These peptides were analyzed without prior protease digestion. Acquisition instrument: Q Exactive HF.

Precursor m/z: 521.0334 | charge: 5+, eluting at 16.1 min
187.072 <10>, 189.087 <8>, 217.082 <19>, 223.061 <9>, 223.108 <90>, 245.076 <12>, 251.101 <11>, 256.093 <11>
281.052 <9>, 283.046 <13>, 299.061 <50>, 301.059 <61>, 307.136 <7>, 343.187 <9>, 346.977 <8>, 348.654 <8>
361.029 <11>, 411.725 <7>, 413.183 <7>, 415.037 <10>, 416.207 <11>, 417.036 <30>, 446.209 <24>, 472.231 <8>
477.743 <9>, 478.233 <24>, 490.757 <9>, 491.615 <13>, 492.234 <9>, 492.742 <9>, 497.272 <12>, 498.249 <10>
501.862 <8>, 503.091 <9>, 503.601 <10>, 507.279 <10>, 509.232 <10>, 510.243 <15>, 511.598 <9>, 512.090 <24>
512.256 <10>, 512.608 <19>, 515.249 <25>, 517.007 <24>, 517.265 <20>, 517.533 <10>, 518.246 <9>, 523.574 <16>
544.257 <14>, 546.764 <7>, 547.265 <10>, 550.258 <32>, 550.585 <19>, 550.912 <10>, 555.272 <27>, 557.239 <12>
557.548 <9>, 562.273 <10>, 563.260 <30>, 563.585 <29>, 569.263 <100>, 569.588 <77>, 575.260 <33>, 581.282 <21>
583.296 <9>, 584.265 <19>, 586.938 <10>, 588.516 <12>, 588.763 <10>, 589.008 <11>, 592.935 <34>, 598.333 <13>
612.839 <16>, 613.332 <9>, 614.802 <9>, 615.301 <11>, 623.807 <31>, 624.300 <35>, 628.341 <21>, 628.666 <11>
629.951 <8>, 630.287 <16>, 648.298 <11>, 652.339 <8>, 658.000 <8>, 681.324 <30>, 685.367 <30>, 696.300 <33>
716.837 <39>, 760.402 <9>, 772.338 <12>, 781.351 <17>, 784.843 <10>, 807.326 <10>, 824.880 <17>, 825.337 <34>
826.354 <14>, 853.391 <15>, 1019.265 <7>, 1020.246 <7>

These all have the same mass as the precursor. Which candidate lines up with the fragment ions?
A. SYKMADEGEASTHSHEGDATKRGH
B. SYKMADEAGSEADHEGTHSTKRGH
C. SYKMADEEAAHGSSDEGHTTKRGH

Choice B (SYKMADEAGSEADHEGTHSTKRGH). Compare the matched b and y ions: 11 for A, 24 for B and 10 for C.

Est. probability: 0.99
Explained peaks: 598.333 -> y5, 685.367 -> y6 +S, 343.187 -> y6++, 411.725 -> y7++ +H, 490.757 -> y9++ +GT, 555.272 -> y10++ +E, 623.807 -> y11++ +H, 416.207 -> y11+++, 681.324 -> y12++ +D, 716.837 -> y13++ +A, 478.233 -> y13+++, 781.351 -> y14++ +E, 824.880 -> y15++ +S, 550.258 -> y15+++, 853.391 -> y16++ +G, 569.263 -> y16+++, 592.935 -> y17+++ +A, 251.101 -> b2 +SY, 510.243 -> b4 +KM, 581.282 -> b5 +A, 696.300 -> b6 +D, 348.654 -> b6++, 825.337 -> b7 +E, 413.183 -> b7++, 546.764 -> y10-NH3++, 614.802 -> y11-H2O++, 615.301 -> y11-NH3++, 772.338 -> y14-H2O++, 492.234 -> b4-H2O, 563.260 -> b5-H2O, 807.326 -> b7-H2O, 223.108 -> a2, 187.072 -> int. AD, 189.087 -> int. ST, 217.082 -> int. SE, 245.076 -> int. DE, 446.209 -> int. KMAD